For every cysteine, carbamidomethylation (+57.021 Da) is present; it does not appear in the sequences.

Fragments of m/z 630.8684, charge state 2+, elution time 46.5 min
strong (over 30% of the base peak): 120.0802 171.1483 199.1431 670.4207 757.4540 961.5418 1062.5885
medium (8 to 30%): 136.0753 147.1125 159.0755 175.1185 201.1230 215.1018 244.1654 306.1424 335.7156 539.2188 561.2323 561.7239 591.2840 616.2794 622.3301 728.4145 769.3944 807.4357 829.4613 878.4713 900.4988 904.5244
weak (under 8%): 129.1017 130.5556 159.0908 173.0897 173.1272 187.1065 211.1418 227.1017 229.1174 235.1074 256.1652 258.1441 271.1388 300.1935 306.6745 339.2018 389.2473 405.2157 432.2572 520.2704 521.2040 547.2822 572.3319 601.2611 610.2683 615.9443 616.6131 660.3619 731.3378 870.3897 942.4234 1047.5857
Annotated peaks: 175.1185 y1 +R, 389.2473 y3 +TL, 670.4207 y6 +PAL, 335.7156 y6++, 757.4540 y7 +S, 904.5244 y8 +F, 961.5418 y9 +G, 1062.5885 y10 +T, 199.1431 b2 +VV, 300.1935 b3 +T, 572.3319 y11-H2O++, 339.2018 b4-H2O, 171.1483 a2, 159.0755 internal TG, 173.1272 internal VT-CO, 201.1230 internal VT, 235.1074 internal FS, 258.1441 internal VTG, 306.1424 internal TGF, 120.0802 immonium F
Sequence: VVTGFSPALTLR
P(correct): 0.99
Modified residues: none; Formula: C58H97N15O16; Monoisotopic mass: 1259.7238 Da; Mass error: -1.2 ppm; Intensity explained: 60%; Cleavages seen: 7 of 11; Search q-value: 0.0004; Source protein: Chromo domain-containing protein (cec-6, Q22430); Protein positions: 332-343; Precursor neutral mass: 1259.722 Da; Order not fixed by the main ion series: P7-L9, T10-L11

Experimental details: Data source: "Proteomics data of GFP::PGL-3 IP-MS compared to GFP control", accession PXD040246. The sample was prepared from Caenorhabditis elegans. Digestion enzyme: trypsin. The instrument was Orbitrap Exploris 480, and the fragmentation method was HCD.